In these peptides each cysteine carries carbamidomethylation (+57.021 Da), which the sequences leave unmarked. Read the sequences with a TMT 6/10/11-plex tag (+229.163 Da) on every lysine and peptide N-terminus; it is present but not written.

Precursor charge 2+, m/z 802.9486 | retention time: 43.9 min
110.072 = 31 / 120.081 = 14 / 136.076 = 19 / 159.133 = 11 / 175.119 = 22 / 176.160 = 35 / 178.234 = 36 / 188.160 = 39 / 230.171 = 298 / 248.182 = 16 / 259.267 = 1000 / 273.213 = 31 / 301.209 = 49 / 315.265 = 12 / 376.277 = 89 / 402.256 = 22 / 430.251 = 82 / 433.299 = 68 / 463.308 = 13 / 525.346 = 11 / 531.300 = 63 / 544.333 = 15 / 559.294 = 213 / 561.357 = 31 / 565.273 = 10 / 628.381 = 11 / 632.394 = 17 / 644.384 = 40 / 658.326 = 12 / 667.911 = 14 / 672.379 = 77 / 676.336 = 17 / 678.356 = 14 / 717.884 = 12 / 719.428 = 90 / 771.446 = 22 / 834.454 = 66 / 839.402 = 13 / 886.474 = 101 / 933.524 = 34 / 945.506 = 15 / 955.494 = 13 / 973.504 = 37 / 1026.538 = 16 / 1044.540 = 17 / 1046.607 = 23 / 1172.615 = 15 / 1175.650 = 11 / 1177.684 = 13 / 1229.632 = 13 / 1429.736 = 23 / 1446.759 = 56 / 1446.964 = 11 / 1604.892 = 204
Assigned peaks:
376.277	y1 +K
433.299	y2 +G
561.357	y3 +Q
632.394	y4 +A
719.428	y5 +S
834.454	y6 +D
933.524	y7 +V
1046.607	y8 +I
1175.650	y9 +E
301.209	b1 +A
430.251	b2 +E
559.294	b3 +E
672.379	b4 +I
771.446	b5 +V
886.474	b6 +D
973.504	b7 +S
1044.540	b8 +A
1229.632	b10 +QG
544.333	y3-NH3
955.494	b7-H2O
1026.538	b8-H2O
273.213	a1
402.256	a2
531.300	a3
644.384	a4
945.506	a7
1604.892	p
230.171	cleaved tag
Putative IDs: {"AEEIVDSAQGK": "99%"}
Formula: C63[13C]8H119N15[15N]2O24; Precursor mass error: +0.2 ppm; Share of listed intensity explained: 54%; Bond coverage: 10 of 10; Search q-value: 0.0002; Protein's organism: Bacillus subtilis; Measured neutral mass: 1603.883 Da

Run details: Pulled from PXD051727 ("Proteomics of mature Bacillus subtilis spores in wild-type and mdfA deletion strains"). The sample comes from Bacillus subtilis PY79. Experimental condition: strain: PY79; material: mature spores; extract: high pH reversed-phase peptide fraction; fraction: 1. The enzyme used for digestion was trypsin. Mass spectrometer used: Orbitrap Fusion.